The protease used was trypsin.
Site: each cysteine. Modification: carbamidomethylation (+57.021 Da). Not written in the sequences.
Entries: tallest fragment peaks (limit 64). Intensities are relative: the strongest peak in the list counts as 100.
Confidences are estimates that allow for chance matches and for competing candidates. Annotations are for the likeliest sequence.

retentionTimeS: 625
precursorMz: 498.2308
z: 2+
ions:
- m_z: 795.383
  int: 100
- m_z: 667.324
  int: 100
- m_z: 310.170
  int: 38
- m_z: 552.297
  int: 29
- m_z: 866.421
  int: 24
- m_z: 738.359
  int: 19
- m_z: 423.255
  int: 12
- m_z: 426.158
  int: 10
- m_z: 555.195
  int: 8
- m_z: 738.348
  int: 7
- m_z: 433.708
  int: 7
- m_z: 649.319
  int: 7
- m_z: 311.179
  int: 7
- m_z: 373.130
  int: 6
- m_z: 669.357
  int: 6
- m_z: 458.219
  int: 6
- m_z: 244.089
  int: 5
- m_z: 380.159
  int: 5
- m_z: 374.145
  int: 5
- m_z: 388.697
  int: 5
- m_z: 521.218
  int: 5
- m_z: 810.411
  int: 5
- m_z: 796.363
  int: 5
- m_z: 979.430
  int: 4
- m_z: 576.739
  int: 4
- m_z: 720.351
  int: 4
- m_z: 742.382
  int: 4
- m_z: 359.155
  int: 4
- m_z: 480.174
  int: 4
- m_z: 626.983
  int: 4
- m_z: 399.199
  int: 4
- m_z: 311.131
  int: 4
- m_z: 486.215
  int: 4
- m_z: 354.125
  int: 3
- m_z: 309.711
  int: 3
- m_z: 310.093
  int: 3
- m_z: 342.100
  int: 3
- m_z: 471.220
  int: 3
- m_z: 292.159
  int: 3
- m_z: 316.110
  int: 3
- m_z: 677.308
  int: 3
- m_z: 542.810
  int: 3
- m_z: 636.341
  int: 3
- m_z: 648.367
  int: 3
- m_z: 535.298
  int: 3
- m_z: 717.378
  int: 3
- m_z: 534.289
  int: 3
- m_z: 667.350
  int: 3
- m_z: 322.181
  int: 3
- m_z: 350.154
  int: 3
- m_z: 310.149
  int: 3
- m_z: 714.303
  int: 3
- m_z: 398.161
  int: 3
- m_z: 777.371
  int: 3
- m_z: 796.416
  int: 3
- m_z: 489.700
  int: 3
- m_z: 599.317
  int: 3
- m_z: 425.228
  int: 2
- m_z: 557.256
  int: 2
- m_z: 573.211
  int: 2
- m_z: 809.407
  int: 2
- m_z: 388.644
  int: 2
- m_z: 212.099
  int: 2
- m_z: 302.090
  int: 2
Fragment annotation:
244.089,int GAD
310.170,y2
311.131,b4-H2O
316.110,int ADE
373.130,int GADE
423.255,y3
426.158,b5-H2O
433.708,y8++
521.218,int DEIY
534.289,y4-H2O
552.297,y4
555.195,b6-H2O
573.211,b6
649.319,y5-H2O
667.324,y5
720.351,y6-H2O
738.359,y6
777.371,y7-H2O
795.383,y7
866.421,y8
Assignment: EAGADEIYK (firm, 99%)
PTMs: none
Molecular formula: C43H66N10O17
Monoisotopic mass: 994.4607 Da
Precursor mass error: -13.7 ppm
Intensity explained: 71%
Backbone bonds with an ion: 7 of 8
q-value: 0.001
Order not fixed by the main ion series: Y8-K9